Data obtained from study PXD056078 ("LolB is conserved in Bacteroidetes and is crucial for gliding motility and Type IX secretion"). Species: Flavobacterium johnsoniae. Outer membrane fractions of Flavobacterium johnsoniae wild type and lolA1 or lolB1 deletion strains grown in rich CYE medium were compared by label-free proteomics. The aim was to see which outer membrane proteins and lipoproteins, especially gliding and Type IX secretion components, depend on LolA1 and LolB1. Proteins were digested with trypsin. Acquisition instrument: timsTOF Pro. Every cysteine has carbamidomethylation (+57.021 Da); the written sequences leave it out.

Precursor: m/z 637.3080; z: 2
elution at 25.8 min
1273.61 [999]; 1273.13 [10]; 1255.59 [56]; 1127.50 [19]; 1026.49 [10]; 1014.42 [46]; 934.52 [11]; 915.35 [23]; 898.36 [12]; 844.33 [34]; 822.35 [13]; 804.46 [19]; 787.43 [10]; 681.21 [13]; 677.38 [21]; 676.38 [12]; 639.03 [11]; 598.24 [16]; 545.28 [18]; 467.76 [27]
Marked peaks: y6 (676.38); y7 +K (804.46); b5 (598.24); b7 +MD (844.33); b8 +A (915.35); b9 +V (1014.42); b10 +L (1127.50); y7-NH3 (787.43); parent (1273.61)
Candidates:
1. (-17.03)-QNDEKMDAVLK	0.90
Mods: cyclisation to pyroglutamate on the N-terminus
Elemental formula: C53H88N14O20S
Share of listed intensity explained: 85%
Cleavages seen: 6 of 10
Precursor neutral mass: 1272.601 Da
Residues the ladder does not order: Q1-E4, M6-D7